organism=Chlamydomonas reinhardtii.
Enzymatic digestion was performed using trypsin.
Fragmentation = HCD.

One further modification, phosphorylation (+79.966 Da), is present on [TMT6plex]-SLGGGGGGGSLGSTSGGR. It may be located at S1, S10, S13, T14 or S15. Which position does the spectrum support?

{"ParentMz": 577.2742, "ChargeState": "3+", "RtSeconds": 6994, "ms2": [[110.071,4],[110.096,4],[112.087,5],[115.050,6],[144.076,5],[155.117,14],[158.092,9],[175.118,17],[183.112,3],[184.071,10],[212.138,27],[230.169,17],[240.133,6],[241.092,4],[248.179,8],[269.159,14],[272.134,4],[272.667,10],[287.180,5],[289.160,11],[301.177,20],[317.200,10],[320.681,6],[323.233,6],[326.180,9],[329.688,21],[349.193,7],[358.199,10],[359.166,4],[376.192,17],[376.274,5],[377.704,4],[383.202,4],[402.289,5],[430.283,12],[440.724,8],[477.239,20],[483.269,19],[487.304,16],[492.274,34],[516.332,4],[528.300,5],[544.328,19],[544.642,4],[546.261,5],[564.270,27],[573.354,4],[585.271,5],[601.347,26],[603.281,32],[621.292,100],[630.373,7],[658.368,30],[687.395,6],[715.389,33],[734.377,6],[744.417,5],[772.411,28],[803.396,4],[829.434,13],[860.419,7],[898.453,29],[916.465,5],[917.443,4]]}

The site is S10: [TMT6plex]-SLGGGGGGGS[Phospho]LGSTSGGR. Looking at y6 at 564.270, y7 at 621.292 and y8 at 734.377, the match is with S10, not with S13. The modification must be on S10, not on T14, to fit y5 at 477.239, y6 at 564.270 and y7 at 621.292. What is seen for y5 at 477.239, y6 at 564.270 and y7 at 621.292 fits S10 and does not fit S15.

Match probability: 95%
Peaks accounted for: R-NH3 immonium at 112.087; internal-GG at 115.050; y1-NH3 at 158.092; y1 at 175.118; whole tag at 230.169; y3-NH3 at 272.134; y3 at 289.160; b1 at 317.200; y4-NH3 at 359.166; y4 at 376.192; a2 at 402.289; b2 at 430.283; y5 at 477.239; b3 at 487.304; a4 at 516.332; b4 at 544.328; y6-H2O at 546.261; y6 at 564.270; a5 at 573.354; b5 at 601.347; y7-H2O at 603.281; y7 at 621.292; a6 at 630.373; b6 at 658.368; a7 at 687.395; b7 at 715.389; y8 at 734.377; a8 at 744.417; b8 at 772.411; y9-H3PO4 at 803.396; b9 at 829.434; y10-H3PO4 at 860.419; b10-H3PO4 at 898.453; y11-H3PO4 at 917.443